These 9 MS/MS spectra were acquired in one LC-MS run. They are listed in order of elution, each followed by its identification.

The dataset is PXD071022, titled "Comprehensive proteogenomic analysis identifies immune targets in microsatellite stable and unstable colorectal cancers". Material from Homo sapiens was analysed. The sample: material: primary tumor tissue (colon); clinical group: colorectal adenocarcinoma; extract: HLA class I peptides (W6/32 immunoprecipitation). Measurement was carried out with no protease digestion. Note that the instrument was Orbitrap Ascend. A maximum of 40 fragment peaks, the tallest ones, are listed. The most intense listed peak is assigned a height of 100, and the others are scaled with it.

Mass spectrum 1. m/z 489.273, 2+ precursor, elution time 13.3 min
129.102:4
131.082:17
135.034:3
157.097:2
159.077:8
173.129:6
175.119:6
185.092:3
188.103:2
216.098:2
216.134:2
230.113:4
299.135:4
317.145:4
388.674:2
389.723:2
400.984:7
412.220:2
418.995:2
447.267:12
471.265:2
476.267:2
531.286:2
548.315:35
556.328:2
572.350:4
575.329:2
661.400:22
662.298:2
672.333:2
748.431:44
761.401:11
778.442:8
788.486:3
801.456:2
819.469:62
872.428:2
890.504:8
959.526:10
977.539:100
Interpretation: SAASLTGSKR
Match probability: 99%
Also possible: none
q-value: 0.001
Labelled peaks:
129.102:4 [?]
131.082:17 [a2]
135.034:3 [?]
157.097:2 [?]
159.077:8 [b2]
173.129:6 [?]
175.119:6 [y1]
185.092:3 [?]
188.103:2 [?]
216.098:2 [?]
216.134:2 [internal SK]
230.113:4 [b3]
299.135:4 [b4-18]
317.145:4 [b4]
388.674:2 [?]
389.723:2 [?]
400.984:7 [?]
412.220:2 [b5-18]
418.995:2 [?]
447.267:12 [y4]
471.265:2 [?]
476.267:2 [?]
531.286:2 [?]
548.315:35 [y5]
556.328:2 [?]
572.350:4 [?]
575.329:2 [?]
661.400:22 [y6]
662.298:2 [?]
672.333:2 [?]
748.431:44 [y7]
761.401:11 [?]
778.442:8 [?]
788.486:3 [?]
801.456:2 [y8-18]
819.469:62 [y8]
872.428:2 [?]
890.504:8 [y9]
959.526:10 [?]
977.539:100 [prec]

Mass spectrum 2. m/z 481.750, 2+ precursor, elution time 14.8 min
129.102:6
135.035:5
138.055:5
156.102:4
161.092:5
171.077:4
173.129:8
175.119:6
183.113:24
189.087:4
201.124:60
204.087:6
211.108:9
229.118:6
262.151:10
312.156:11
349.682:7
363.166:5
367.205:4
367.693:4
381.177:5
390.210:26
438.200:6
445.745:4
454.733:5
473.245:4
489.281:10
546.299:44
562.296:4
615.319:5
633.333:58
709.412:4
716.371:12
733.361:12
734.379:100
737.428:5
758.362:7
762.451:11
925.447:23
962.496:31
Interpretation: EVTSGVQSR
Match probability: 99%
Also possible: none
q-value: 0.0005
Labelled peaks:
129.102:6 [?]
135.035:5 [?]
138.055:5 [?]
156.102:4 [?]
161.092:5 [internal TS-28]
171.077:4 [internal TS-18]
173.129:8 [?]
175.119:6 [y1]
183.113:24 [?]
189.087:4 [internal TS]
201.124:60 [a2]
204.087:6 [?]
211.108:9 [b2-18]
229.118:6 [b2]
262.151:10 [y2]
312.156:11 [b3-18]
349.682:7 [?]
363.166:5 [?]
367.205:4 [?]
367.693:4 [y7^2]
381.177:5 [?]
390.210:26 [y3]
438.200:6 [?]
445.745:4 [?]
454.733:5 [?]
473.245:4 [?]
489.281:10 [y4]
546.299:44 [y5]
562.296:4 [?]
615.319:5 [y6-18]
633.333:58 [y6]
709.412:4 [?]
716.371:12 [y7-18]
733.361:12 [?]
734.379:100 [y7]
737.428:5 [?]
758.362:7 [?]
762.451:11 [?]
925.447:23 [?]
962.496:31 [prec]

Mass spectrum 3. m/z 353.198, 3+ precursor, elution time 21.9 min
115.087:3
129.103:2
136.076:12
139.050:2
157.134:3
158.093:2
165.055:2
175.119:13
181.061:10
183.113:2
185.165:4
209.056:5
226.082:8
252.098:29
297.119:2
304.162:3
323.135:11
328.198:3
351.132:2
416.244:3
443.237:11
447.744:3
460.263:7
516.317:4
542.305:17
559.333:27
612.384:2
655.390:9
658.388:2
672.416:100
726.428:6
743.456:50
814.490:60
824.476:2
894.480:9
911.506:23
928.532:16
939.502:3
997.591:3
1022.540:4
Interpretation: ENAALVRER
Match probability: 99%
Also possible: none
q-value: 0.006
Labelled peaks:
115.087:3 [?]
129.103:2 [?]
136.076:12 [?]
139.050:2 [?]
157.134:3 [?]
158.093:2 [y1-17]
165.055:2 [?]
175.119:13 [y1]
181.061:10 [?]
183.113:2 [?]
185.165:4 [?]
209.056:5 [?]
226.082:8 [b2-18]
252.098:29 [?]
297.119:2 [b3-18]
304.162:3 [y2]
323.135:11 [?]
328.198:3 [y5-17^2]
351.132:2 [?]
416.244:3 [?]
443.237:11 [y3-17]
447.744:3 [?]
460.263:7 [y3]
516.317:4 [?]
542.305:17 [y4-17]
559.333:27 [y4]
612.384:2 [?]
655.390:9 [y5-17]
658.388:2 [?]
672.416:100 [y5]
726.428:6 [y6-17]
743.456:50 [y6]
814.490:60 [y7]
824.476:2 [?]
894.480:9 [?]
911.506:23 [y8-17]
928.532:16 [y8]
939.502:3 [?]
997.591:3 [?]
1022.540:4 [?]

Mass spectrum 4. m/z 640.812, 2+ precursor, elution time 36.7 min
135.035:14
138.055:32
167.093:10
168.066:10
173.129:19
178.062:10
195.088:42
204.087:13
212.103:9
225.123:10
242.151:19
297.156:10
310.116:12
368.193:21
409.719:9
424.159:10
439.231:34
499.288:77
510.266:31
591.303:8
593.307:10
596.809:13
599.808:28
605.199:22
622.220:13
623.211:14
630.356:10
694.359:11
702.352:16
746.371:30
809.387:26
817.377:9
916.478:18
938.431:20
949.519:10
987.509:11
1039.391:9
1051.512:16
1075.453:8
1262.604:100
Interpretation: QTIEDTGTIM[Oxidation]R
Match probability: 90%
Also possible: none
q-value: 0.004
Labelled peaks:
135.035:14 [?]
138.055:32 [?]
167.093:10 [?]
168.066:10 [?]
173.129:19 [?]
178.062:10 [?]
195.088:42 [?]
204.087:13 [?]
212.103:9 [b2-18]
225.123:10 [?]
242.151:19 [?]
297.156:10 [y5^2]
310.116:12 [?]
368.193:21 [?]
409.719:9 [?]
424.159:10 [?]
439.231:34 [?]
499.288:77 [?]
510.266:31 [?]
591.303:8 [?]
593.307:10 [y5]
596.809:13 [?]
599.808:28 [?]
605.199:22 [?]
622.220:13 [?]
623.211:14 [?]
630.356:10 [y6-64]
694.359:11 [y6]
702.352:16 [?]
746.371:30 [?]
809.387:26 [y7]
817.377:9 [?]
916.478:18 [?]
938.431:20 [y8]
949.519:10 [?]
987.509:11 [y9-64]
1039.391:9 [?]
1051.512:16 [y9]
1075.453:8 [?]
1262.604:100 [?]

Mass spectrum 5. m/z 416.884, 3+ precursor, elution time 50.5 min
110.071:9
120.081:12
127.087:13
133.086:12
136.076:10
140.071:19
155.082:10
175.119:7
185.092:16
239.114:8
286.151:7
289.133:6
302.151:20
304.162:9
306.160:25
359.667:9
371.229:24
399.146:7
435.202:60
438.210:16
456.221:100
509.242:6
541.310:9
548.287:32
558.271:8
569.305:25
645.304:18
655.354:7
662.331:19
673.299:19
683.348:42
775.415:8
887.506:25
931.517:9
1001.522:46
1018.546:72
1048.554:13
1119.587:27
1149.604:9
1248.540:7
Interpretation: ETSRLNIERM
Match probability: 99%
Also possible: none
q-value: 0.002
Labelled peaks:
110.071:9 [?]
120.081:12 [?]
127.087:13 [?]
133.086:12 [?]
136.076:10 [?]
140.071:19 [?]
155.082:10 [?]
175.119:7 [?]
185.092:16 [?]
239.114:8 [?]
286.151:7 [internal ER]
289.133:6 [y2-17]
302.151:20 [?]
304.162:9 [?]
306.160:25 [y2]
359.667:9 [?]
371.229:24 [?]
399.146:7 [?]
435.202:60 [y3]
438.210:16 [?]
456.221:100 [b4-18]
509.242:6 [?]
541.310:9 [?]
548.287:32 [y4]
558.271:8 [?]
569.305:25 [b5-18]
645.304:18 [y5-17]
655.354:7 [?]
662.331:19 [y5]
673.299:19 [?]
683.348:42 [b6-18]
775.415:8 [y6]
887.506:25 [?]
931.517:9 [y7]
1001.522:46 [y8-17]
1018.546:72 [y8]
1048.554:13 [?]
1119.587:27 [y9]
1149.604:9 [?]
1248.540:7 [?]

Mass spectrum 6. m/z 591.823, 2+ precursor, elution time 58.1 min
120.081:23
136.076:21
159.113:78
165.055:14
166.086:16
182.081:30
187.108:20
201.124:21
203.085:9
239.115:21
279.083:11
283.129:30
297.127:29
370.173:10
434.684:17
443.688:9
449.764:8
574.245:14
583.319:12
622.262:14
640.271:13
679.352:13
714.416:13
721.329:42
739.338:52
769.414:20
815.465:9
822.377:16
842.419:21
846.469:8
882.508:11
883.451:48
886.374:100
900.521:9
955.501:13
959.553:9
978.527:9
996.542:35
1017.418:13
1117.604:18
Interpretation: SVINSKASLTY
Match probability: 99%
Also possible: none
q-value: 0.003
Labelled peaks:
120.081:23 [?]
136.076:21 [imm. Y]
159.113:78 [a2]
165.055:14 [?]
166.086:16 [?]
182.081:30 [y1]
187.108:20 [b2]
201.124:21 [?]
203.085:9 [?]
239.115:21 [?]
279.083:11 [?]
283.129:30 [y2]
297.127:29 [?]
370.173:10 [?]
434.684:17 [?]
443.688:9 [?]
449.764:8 [?]
574.245:14 [?]
583.319:12 [?]
622.262:14 [?]
640.271:13 [?]
679.352:13 [?]
714.416:13 [?]
721.329:42 [?]
739.338:52 [?]
769.414:20 [y7]
815.465:9 [?]
822.377:16 [?]
842.419:21 [?]
846.469:8 [?]
882.508:11 [b9-18]
883.451:48 [y8]
886.374:100 [?]
900.521:9 [b9]
955.501:13 [?]
959.553:9 [?]
978.527:9 [y9-18]
996.542:35 [y9]
1017.418:13 [?]
1117.604:18 [?]
Likely interfering peptide: THEQGSVM[Oxidation]MF (2+), giving 166.086 -> y1, 239.115 -> b2, 297.127 -> y2, 640.271 -> b6, 739.338 -> b7, 886.374 -> b8, 1017.418 -> b9

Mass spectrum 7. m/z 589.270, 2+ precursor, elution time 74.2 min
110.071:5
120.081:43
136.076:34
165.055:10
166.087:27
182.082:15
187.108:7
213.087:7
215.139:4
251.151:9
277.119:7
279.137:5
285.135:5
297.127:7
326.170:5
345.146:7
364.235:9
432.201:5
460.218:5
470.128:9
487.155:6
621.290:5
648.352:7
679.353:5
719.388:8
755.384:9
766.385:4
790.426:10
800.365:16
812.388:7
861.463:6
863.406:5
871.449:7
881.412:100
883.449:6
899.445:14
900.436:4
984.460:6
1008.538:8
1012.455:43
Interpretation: IHIGSGGGSDMF
Match probability: 99%
Also possible: none
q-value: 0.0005
Labelled peaks:
110.071:5 [imm. H]
120.081:43 [imm. F]
136.076:34 [?]
165.055:10 [?]
166.087:27 [y1]
182.082:15 [?]
187.108:7 [?]
213.087:7 [?]
215.139:4 [?]
251.151:9 [b2]
277.119:7 [?]
279.137:5 [?]
285.135:5 [?]
297.127:7 [y2]
326.170:5 [?]
345.146:7 [?]
364.235:9 [b3]
432.201:5 [b10-18^2]
460.218:5 [?]
470.128:9 [?]
487.155:6 [?]
621.290:5 [?]
648.352:7 [?]
679.353:5 [b8]
719.388:8 [?]
755.384:9 [?]
766.385:4 [b9]
790.426:10 [?]
800.365:16 [?]
812.388:7 [?]
861.463:6 [?]
863.406:5 [b10-18]
871.449:7 [?]
881.412:100 [b10]
883.449:6 [?]
899.445:14 [?]
900.436:4 [?]
984.460:6 [a11]
1008.538:8 [?]
1012.455:43 [b11]

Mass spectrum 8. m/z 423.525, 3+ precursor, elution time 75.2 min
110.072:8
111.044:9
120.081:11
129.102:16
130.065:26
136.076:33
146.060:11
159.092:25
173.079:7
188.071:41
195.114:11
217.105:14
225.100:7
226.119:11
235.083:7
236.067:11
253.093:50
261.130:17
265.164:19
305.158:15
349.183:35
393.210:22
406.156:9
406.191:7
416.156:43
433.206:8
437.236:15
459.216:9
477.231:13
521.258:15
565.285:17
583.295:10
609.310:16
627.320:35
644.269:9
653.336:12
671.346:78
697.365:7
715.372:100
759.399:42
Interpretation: DHYLDKYEW
Match probability: 90%
Also possible: none
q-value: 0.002
Labelled peaks:
110.072:8 [imm. H]
111.044:9 [?]
120.081:11 [?]
129.102:16 [?]
130.065:26 [?]
136.076:33 [imm. Y]
146.060:11 [?]
159.092:25 [imm. W]
173.079:7 [?]
188.071:41 [?]
195.114:11 [?]
217.105:14 [?]
225.100:7 [a2]
226.119:11 [?]
235.083:7 [b2-18]
236.067:11 [?]
253.093:50 [b2]
261.130:17 [?]
265.164:19 [?]
305.158:15 [?]
349.183:35 [?]
393.210:22 [?]
406.156:9 [?]
406.191:7 [?]
416.156:43 [b3]
433.206:8 [?]
437.236:15 [?]
459.216:9 [b7-18^2]
477.231:13 [?]
521.258:15 [?]
565.285:17 [?]
583.295:10 [?]
609.310:16 [?]
627.320:35 [?]
644.269:9 [b5]
653.336:12 [?]
671.346:78 [?]
697.365:7 [?]
715.372:100 [?]
759.399:42 [?]

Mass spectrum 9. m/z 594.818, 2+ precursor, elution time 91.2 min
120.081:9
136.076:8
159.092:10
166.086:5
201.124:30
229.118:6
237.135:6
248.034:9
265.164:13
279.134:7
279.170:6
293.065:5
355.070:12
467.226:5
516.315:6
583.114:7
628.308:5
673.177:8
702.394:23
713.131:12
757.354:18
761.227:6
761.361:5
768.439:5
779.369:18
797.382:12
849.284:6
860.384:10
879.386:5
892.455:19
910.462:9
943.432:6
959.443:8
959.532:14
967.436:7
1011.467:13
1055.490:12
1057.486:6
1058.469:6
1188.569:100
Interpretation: THEVVGSSLLF
Match probability: 90%
Also possible: none
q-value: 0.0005
Labelled peaks:
120.081:9 [imm. F]
136.076:8 [?]
159.092:10 [?]
166.086:5 [y1]
201.124:30 [?]
229.118:6 [?]
237.135:6 [?]
248.034:9 [?]
265.164:13 [?]
279.134:7 [?]
279.170:6 [y2]
293.065:5 [?]
355.070:12 [?]
467.226:5 [b4]
516.315:6 [?]
583.114:7 [?]
628.308:5 [?]
673.177:8 [?]
702.394:23 [?]
713.131:12 [?]
757.354:18 [?]
761.227:6 [?]
761.361:5 [?]
768.439:5 [?]
779.369:18 [b8-18]
797.382:12 [b8]
849.284:6 [?]
860.384:10 [?]
879.386:5 [?]
892.455:19 [b9-18]
910.462:9 [b9]
943.432:6 [?]
959.443:8 [?]
959.532:14 [?]
967.436:7 [?]
1011.467:13 [?]
1055.490:12 [?]
1057.486:6 [?]
1058.469:6 [?]
1188.569:100 [?]